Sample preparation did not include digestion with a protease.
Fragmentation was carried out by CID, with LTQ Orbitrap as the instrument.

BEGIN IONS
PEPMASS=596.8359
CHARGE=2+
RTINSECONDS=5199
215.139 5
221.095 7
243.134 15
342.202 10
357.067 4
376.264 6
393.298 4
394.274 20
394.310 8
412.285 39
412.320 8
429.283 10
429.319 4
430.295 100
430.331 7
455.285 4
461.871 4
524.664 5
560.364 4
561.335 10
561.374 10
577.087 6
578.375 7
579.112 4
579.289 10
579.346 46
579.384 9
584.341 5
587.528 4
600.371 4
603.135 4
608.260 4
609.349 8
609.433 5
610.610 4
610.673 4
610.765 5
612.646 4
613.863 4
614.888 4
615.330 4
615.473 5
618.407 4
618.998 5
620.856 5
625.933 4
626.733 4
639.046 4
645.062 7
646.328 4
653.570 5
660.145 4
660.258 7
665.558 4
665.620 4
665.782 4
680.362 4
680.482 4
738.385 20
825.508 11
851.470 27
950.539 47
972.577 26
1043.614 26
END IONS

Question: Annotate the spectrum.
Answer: 221.095 [y2 +AM] | 609.349 [y5 +KLF] | 738.385 [y6 +E] | 851.470 [y7 +I] | 950.539 [y8 +V] | 243.134 [b2 +IE] | 342.202 [b3 +V] | 455.285 [b4 +I] | 825.508 [b7 +EKL] | 972.577 [b8 +F] | 1043.614 [b9 +A] | 215.139 [a2]

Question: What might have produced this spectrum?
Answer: IEVIEKLFAM (prob. 0.99)

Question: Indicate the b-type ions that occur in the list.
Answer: b2, b3, b4, b7, b8 and b9.

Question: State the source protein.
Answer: Endothelial PAS domain-containing protein 1 (EPAS1, Q99814), residues 498 to 507.

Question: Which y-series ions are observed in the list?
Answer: y2, y5, y6, y7 and y8.

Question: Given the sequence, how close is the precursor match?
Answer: The theoretical value, m/z 596.8359, yields a relative error of -0.1 ppm.